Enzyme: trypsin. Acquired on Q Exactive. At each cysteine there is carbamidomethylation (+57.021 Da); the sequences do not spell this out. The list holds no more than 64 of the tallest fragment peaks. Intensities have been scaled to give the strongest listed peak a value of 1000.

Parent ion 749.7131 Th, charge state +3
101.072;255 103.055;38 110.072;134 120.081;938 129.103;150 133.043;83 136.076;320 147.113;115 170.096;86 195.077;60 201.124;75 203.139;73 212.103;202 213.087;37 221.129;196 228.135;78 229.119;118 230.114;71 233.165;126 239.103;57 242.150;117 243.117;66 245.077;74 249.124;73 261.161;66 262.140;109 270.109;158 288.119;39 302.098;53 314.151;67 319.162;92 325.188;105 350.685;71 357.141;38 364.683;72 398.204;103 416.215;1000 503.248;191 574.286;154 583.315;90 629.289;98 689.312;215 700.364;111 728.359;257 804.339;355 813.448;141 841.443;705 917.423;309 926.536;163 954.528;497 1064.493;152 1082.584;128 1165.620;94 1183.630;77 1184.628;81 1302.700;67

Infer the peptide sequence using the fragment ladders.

In neutral form, the 3+ precursor at m/z 749.7131 has a mass of 2246.117 Da.

y ions read from the C-terminal end; the starting point is water plus a proton (19.018):
y1 147.113: +128.095 = K
y2 262.140: +115.027 = D
y3 319.162: +57.022 = G
y4 416.215: +97.053 = P
y5 503.248: +87.033 = S
y6 574.286: +71.038 = A
y7 689.312: +115.026 = D
y8 804.339: +115.027 = D
y9 917.423: +113.084 = L/I
y10 1064.493: +147.070 = F
Last y ion to MH+: 1182.63 = unidentified residues

From a start of one proton (1.007), the b ions read from the N-terminal end:
b2 245.077: +244.070 = perhaps D + E, or M(+15.99) + P (order unknown)
b? 629.289: +384.212 = unidentified residues
b? 728.359: +99.070 = V
b? 841.443: +113.084 = L/I
b? 954.528: +113.085 = L/I
b? 1082.584: +128.056 = Q
b? 1183.630: +101.046 = T

These singly charged ions give only part of the sequence: <244.070><384.212>VLLQTFLDDASPGDK. Mass does not tell L from I, so L stands for either.

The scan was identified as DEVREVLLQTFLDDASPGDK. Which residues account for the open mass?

DE weighs 244.070, for the gap of 244.070.
VRE weighs 384.212, for the gap of 384.212.
Its calculated mass is 2246.107 Da, and the precursor gives 2246.117.

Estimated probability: 99%
Interpreted peaks: 147.113 is y1; 262.140 is y2; 319.162 is y3; 416.215 is y4; 503.248 is y5; 574.286 is y6; 689.312 is y7; 804.339 is y8; 917.423 is y9; 1064.493 is y10; 245.077 is b2; 629.289 is b5; 728.359 is b6; 364.683 is b6(2+); 841.443 is b7; 954.528 is b8; 1082.584 is b9; 1183.630 is b10; 129.103 is y1-H2O; 398.204 is y4-H2O; 1165.620 is b10-H2O; 583.315 is b10-H2O(2+); 700.364 is a6; 813.448 is a7; 926.536 is a8; 201.124 is EV-CO internal; 212.103 is QT-H2O internal; 221.129 is TF-CO internal; 229.119 is EV internal; 230.114 is QT internal; 233.165 is FL-CO internal; 242.150 is LQ internal; 249.124 is TF internal; 261.161 is FL internal; 270.109 is PGD internal; 302.098 is DDA internal; 357.141 is SPGD internal; 101.072 is imm. Q; 120.081 is imm. F; 1184.628 is b10 M+1